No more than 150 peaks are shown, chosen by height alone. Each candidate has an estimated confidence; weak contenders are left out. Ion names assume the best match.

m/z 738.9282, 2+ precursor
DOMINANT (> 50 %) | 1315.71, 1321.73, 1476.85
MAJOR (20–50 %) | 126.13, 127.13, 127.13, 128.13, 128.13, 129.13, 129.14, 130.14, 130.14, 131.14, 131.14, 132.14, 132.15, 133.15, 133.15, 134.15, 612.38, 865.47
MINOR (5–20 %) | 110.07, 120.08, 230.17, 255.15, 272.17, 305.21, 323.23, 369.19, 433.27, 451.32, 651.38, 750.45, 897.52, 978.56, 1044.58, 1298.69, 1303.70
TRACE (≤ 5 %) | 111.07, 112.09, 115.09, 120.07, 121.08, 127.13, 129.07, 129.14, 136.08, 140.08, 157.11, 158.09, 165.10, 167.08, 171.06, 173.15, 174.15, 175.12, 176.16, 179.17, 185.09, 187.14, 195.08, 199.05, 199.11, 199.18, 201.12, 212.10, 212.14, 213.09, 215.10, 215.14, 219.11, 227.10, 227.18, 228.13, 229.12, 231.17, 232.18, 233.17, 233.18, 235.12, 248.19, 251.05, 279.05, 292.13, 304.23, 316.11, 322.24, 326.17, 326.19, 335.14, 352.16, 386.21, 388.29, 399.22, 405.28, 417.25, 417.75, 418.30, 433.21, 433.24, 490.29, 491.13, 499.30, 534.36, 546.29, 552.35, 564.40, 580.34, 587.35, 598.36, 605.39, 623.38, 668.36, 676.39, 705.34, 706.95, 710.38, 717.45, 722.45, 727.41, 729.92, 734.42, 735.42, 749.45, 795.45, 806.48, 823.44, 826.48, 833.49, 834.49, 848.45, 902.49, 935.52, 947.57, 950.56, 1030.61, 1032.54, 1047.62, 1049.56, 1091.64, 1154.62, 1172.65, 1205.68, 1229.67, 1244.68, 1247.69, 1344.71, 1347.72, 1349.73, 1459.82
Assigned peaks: 175.12 is y1, 272.17 is y2, 386.21 is y3, 499.30 is y4, 612.38 is y5, 727.41 is y6, 826.48 is y7, 897.52 is y8, 1044.58 is y9, 433.27 is b1, 580.34 is b2, 651.38 is b3, 750.45 is b4, 865.47 is b5, 978.56 is b6, 1091.64 is b7, 1205.68 is b8, 157.11 is y1-H2O, 158.09 is y1-NH3, 255.15 is y2-NH3, 369.19 is y3-NH3, 710.38 is y6-NH3, 848.45 is b5-NH3, 405.28 is a1, 552.35 is a2, 623.38 is a3, 722.45 is a4, 950.56 is a6, 729.92 is precursor-H2O++, 1476.85 is precursor, 399.22 is internal AVDL, 433.21 is internal FAVD, 112.09 is R-NH3 immonium, 120.08 is F immonium, 305.21 is whole tag, 126.13 is reporter, 127.13 is reporter, 127.13 is reporter, 127.13 is reporter, 128.13 is reporter, 128.13 is reporter, 129.13 is reporter, 129.14 is reporter, 129.14 is reporter, 130.14 is reporter, 130.14 is reporter, 131.14 is reporter, 131.14 is reporter, 132.14 is reporter, 132.15 is reporter, 133.15 is reporter, 133.15 is reporter, 134.15 is reporter, 121.08 is F immonium M+1
Shortlist:
* (+304.21)-QFAVDLINPR (99%)
Formula: C61[13C]7H110N16[15N]2O18; Monoisotopic mass: 1475.8421 Da; Cleavages seen: 9 of 9; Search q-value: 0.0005; Protein: Integrin beta (ITGB4, A0A9F2QX09); Position in protein: 1084-1093; Taxon: Python bivittatus; Precursor neutral mass: 1475.842 Da; Residues the ladder does not order: none

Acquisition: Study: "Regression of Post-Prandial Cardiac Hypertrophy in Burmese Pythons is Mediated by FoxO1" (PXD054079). Sample from Python bivittatus. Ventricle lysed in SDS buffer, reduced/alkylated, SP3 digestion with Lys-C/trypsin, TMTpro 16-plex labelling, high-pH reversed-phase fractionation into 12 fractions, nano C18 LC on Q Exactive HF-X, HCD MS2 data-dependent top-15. Recorded for this sample: material: heart ventricle tissue; mixed: pooled feeding timepoints (TMT multiplex). Proteolysis was carried out with trypsin. MS instrument: Q Exactive HF-X. The software merged each recognised isotope cluster into one peak at charge 1.